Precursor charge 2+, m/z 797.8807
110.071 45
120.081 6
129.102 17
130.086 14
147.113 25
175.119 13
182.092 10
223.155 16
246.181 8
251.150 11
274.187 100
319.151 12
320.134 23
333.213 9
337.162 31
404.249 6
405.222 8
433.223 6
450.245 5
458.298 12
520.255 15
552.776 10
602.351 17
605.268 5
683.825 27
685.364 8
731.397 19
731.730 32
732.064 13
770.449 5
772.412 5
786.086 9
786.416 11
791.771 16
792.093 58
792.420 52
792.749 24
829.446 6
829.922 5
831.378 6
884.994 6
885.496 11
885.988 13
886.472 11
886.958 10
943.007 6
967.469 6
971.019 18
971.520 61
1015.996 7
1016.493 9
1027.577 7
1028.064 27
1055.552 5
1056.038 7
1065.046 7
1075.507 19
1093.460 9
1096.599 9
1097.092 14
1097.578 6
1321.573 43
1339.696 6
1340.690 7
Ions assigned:
274.19 → y2
1321.57 → b11
683.83 → y11++
1075.51 → b9
520.26 → y4
175.12 → y1
552.78 → y9++
120.08 → immonium F
Suggested sequence: IDFDREALDMDVR
Posterior probability: 90%
PTMs: none
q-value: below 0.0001
Protein: Uncharacterized protein (Amuc_0332, B2UMW5)
Location: 89-101
Species: Akkermansia muciniphila
Neutral mass: 1593.747 Da
Residues the ladder does not order: I1-D2, F3-D4, R5-D9, M10-D11
Likely co-fragmented peptide: QAHIGDIITCHIRESIPTASVK, 3+, precursor 797.10. Ions: y1 147.11, y2 246.18, y3 333.21, b3 337.16, y4 404.25, b4 450.25, y6 602.35

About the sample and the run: Organism: Akkermansia muciniphila ATCC BAA-835. Recorded for this sample: strain: MucT (ATCC BAA-835); material: cells; medium: basal medium; treatment: vehicle control; time: 21 h. Digestion was done with trypsin. Data were collected with HCD fragmentation on Orbitrap Exploris 480.